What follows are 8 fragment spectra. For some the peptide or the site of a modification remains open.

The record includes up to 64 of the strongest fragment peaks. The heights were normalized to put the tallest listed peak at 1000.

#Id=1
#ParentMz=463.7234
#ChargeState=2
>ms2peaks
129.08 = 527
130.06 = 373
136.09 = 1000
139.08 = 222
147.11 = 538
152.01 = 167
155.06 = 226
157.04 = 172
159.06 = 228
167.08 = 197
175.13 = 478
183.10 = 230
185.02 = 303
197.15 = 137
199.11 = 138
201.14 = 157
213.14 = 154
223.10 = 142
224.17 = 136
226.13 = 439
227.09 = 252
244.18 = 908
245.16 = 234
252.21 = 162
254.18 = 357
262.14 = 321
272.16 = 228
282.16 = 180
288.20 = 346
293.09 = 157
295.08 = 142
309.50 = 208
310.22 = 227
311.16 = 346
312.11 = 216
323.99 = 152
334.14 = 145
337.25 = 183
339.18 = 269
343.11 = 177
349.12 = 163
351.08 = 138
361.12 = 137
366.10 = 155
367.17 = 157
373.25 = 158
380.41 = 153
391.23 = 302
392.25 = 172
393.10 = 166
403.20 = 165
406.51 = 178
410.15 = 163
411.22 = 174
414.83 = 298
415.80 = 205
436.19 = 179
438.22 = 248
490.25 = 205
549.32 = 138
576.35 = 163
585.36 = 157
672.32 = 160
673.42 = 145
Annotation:
mz,ion
129.08,y1-18
147.11,y1
167.08,b2-98
226.13,y2-18
244.18,y2
254.18,b3-98
288.20,y5^2
323.99,a3
334.14,b3-18
367.17,b4-98
373.25,y3-18
380.41,y7^2
391.23,y3
414.83,parent-98^2
438.22,b5-98
585.36,b6-98
Possible identities:
1) S[+79.9663]PSLAFPK (confidence 0.95)
2) SPS[+79.9663]LAFPK (confidence 0.05)
Localization is not certain.
Elemental formula: C40H64N9O14P; Matched intensity: 33%; Protein's organism: Mus musculus

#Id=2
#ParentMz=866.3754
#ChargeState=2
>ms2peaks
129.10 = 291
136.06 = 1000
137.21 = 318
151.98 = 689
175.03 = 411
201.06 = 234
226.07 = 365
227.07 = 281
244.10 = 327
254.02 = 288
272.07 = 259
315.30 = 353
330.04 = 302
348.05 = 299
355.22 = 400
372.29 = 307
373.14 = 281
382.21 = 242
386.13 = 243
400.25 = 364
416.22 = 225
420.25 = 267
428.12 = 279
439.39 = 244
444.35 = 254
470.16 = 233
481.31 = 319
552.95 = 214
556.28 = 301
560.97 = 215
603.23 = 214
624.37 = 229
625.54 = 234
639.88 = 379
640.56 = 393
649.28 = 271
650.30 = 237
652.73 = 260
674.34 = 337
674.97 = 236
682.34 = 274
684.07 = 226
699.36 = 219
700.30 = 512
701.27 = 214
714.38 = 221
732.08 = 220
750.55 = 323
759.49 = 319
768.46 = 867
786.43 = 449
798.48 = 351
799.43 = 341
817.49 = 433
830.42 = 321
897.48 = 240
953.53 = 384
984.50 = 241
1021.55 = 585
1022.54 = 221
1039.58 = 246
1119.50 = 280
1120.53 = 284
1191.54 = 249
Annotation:
mz,ion
175.03,y1
382.21,y3-18
400.25,y3
556.28,y5-98
649.28,y12^2 or y13-98^2
700.30,y7-98
701.27,y7-98 M+1
798.48,y7
817.49,parent-98^2
897.48,y8
984.50,y10-98
Possible identities:
1) VAS[+79.9663]PSQGQVGSSS[+79.9663]PKR (confidence 0.55)
2) VASPS[+79.9663]QGQVGSSS[+79.9663]PKR (confidence 0.25)
3) VAS[+79.9663]PSQGQVGSS[+79.9663]SPKR (confidence 0.05)
Localization is not certain.
Protein's organism: Mus musculus

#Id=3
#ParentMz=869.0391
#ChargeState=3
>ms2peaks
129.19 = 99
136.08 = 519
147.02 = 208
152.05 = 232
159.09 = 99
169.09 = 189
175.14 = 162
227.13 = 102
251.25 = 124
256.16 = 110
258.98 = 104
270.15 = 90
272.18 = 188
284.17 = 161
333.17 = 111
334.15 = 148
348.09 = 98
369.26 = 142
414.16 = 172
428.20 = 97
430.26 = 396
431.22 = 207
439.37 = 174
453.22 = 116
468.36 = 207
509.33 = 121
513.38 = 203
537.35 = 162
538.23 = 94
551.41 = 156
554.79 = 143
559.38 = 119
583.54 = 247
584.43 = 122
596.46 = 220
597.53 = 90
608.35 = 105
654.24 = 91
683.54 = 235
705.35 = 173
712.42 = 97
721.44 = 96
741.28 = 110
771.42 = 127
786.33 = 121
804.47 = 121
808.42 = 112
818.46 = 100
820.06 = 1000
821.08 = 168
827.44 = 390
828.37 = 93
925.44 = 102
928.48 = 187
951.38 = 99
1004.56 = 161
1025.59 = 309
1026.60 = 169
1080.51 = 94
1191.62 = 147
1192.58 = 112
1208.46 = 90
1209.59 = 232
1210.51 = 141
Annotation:
mz,ion
175.14,y1
369.26,y3
468.36,y4
513.38,y9^2
551.41,b10-98^2
705.35,b6
712.42,y6
804.47,b7
827.44,y7
828.37,y7 M+1
928.48,y8
1004.56,b9-98
1025.59,y9
1026.60,y9 M+1
1209.59,y11-98
1210.51,y11-98 M+1
Possible identities:
1) VPHLEEVMS[+79.9663]PVTT[+79.9663]PTDEDVGHR (confidence 0.95)
Elemental formula: C104H167N29O43P2S; Matched intensity: 27%; Protein's organism: Mus musculus

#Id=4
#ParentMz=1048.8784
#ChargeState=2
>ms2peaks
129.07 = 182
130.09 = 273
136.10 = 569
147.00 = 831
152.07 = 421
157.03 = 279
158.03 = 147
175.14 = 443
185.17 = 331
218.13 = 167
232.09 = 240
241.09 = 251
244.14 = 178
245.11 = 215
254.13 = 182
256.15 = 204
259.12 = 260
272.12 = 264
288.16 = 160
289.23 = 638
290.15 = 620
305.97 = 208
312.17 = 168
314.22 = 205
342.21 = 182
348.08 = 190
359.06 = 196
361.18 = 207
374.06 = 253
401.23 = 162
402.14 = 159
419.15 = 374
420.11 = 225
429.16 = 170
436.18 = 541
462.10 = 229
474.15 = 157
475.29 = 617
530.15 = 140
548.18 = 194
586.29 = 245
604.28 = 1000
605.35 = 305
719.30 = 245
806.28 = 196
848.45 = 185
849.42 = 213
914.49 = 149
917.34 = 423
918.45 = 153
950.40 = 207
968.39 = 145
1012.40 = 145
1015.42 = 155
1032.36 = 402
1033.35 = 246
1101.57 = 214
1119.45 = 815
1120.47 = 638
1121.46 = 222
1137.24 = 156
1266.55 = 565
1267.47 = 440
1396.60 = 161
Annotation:
mz,ion
157.03,a2 or y1-18
175.14,y1
185.17,b2
232.09,y2
272.12,y3-17
289.23,y3
401.23,y4-17
474.15,b4
475.29,y5
586.29,y6-18 or b5-17
604.28,y6
605.35,y6 M+1
848.45,y8
917.34,y9-98
918.45,y9-98 M+1
1015.42,y9
1032.36,y10-98
1033.35,y10-98 M+1
1119.45,y11-98
1120.47,y11-98 M+1
1266.55,y12-98
1267.47,y12-98 M+1
Possible identities:
1) IAC[+57.0215]EEEFSDS[+79.9663]DEEGEGGR isolated at M+1 (confidence 0.95)
Elemental formula: C79H119N22O41PS; Matched intensity: 46%; Protein's organism: Mus musculus

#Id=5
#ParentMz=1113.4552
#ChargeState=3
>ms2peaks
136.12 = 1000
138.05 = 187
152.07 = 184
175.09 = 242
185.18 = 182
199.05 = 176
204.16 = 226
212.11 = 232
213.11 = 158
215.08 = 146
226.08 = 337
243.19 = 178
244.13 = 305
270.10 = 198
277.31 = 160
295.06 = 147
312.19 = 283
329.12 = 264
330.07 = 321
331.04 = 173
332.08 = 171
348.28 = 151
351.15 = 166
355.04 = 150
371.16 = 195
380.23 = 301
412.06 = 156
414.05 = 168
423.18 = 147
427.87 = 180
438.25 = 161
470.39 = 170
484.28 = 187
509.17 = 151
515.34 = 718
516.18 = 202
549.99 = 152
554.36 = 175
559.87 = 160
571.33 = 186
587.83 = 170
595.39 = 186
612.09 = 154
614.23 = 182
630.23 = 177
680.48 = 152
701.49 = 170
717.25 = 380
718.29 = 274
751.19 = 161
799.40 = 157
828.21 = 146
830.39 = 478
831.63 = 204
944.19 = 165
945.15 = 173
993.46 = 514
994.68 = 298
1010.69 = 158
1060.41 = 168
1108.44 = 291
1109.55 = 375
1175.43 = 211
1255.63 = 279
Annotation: no assignments
Possible identities: none found

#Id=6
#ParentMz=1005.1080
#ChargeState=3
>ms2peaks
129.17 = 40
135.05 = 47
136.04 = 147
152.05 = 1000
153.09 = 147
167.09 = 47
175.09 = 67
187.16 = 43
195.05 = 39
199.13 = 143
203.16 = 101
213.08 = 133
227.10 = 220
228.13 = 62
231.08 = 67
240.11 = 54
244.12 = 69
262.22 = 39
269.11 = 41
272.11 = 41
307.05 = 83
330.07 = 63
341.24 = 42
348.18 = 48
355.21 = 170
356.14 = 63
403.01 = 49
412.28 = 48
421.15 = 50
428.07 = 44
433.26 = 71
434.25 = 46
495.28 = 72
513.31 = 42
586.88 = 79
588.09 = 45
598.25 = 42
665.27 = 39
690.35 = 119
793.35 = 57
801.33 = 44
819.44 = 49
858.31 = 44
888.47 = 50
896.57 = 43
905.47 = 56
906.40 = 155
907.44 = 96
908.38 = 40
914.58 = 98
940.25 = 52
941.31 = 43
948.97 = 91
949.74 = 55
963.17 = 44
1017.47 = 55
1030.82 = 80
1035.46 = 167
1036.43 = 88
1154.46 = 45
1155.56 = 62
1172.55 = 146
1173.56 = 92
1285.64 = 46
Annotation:
mz,ion
136.04,imm(Y)
175.09,y1
203.16,a2
213.08,b2-18
231.08,b2
244.12,y2-18
262.22,y2
433.26,y4
586.88,y11^2
690.35,y7
819.44,y8
888.47,y9-18
906.40,y9
907.44,y9 M+1
914.58,y17^2
948.97,y18-98^2
1017.47,y10-18
1030.82,y19-98^2
1035.46,y10
1036.43,y10 M+1
1155.56,y11-17
1172.55,y11
1173.56,y11 M+1
1285.64,y12
Possible identities:
1) TEPEQGTLYS[+79.9663]PEQTSLHESEGSLGNSR (confidence 0.90)
Elemental formula: C121H190N35O53P; Matched intensity: 39%; Protein's organism: Mus musculus

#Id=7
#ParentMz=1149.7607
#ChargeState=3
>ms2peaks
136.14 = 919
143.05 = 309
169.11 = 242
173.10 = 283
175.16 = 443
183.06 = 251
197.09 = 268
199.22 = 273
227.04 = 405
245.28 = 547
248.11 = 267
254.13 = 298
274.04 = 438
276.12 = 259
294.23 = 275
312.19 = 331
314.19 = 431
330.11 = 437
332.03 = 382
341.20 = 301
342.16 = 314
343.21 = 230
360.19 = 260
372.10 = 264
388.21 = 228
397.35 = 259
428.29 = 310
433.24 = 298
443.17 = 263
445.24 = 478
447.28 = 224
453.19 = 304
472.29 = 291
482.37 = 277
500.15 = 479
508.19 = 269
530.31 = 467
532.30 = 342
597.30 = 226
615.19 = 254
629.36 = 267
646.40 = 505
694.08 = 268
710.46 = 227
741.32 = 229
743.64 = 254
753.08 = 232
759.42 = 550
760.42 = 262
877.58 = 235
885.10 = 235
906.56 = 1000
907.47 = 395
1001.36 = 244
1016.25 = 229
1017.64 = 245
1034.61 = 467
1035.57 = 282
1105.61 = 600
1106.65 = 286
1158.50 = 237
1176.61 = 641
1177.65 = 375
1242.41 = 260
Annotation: no assignments
Possible identities: none found

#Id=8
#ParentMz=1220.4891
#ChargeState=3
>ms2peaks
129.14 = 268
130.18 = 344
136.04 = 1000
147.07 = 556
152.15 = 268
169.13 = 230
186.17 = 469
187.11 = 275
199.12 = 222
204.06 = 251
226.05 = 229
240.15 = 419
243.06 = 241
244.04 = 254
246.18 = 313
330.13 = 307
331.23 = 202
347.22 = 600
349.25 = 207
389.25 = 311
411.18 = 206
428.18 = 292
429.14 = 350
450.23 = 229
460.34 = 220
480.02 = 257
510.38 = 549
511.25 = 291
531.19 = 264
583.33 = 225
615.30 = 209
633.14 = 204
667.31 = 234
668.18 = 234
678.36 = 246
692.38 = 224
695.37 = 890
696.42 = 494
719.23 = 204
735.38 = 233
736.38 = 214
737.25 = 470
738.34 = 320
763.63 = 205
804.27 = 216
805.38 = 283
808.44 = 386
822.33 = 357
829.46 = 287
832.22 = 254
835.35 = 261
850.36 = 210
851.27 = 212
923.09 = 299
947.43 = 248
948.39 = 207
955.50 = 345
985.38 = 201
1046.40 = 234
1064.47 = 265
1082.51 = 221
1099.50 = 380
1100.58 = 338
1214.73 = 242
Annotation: no assignments
Possible identities: none found

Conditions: Sample origin: Mus musculus. Run on Orbitrap Fusion Lumos. Low-resolution MS/MS; allow 0.5 m/z on fragment masses.